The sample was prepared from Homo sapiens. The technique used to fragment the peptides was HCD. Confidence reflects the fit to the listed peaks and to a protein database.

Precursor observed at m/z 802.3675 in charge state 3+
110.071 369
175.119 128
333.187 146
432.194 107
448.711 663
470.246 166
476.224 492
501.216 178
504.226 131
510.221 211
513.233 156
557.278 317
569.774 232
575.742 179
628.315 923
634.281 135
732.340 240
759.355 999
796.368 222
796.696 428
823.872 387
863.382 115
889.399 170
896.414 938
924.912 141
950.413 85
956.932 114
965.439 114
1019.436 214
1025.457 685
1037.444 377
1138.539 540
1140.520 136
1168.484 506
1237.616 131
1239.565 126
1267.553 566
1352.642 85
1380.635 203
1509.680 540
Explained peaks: 110.071 Imm-H | 175.119 y1+ | 333.187 y3+ | 432.194 b7++ | 448.711 y8++ | 470.246 y4+ | 476.224 b4+ | 504.226 y9-H2O++ | 510.221 b9-H2O++ | 513.233 y9++ | 557.278 y5+ | 569.774 y10++ | 575.742 b10-H2O++ | 628.315 y6+ | 634.281 b11++ | 732.340 b6+ | 759.355 y7+ | 796.368 parent-H2O+++ | 796.696 parent-NH3+++ | 823.872 b14++ | 863.382 b7+ | 889.399 b15++ | 896.414 y8+ | 924.912 b16++ | 950.413 b8+ | 956.932 y17-NH3++ | 965.439 y17++ | 1019.436 b9-H2O+ | 1025.457 y9+ | 1037.444 b9+ | 1138.539 y10+ | 1168.484 b10+ | 1237.616 y11+ | 1239.565 a11+ | 1267.553 b11+ | 1352.642 a12+ | 1380.635 b12+ | 1509.680 b13+
Top hit: RGFDQQMSSMVIEHMASHGTR
Confidence: near certain, 99%
Close rivals: none
Modifications: none
Elemental formula: C98H157N33O32S3
Calculated monoisotopic mass: 2404.0835 Da
Error: -1.2 ppm
Cleavages seen: 15 of 20
Precursor neutral mass: 2404.081 Da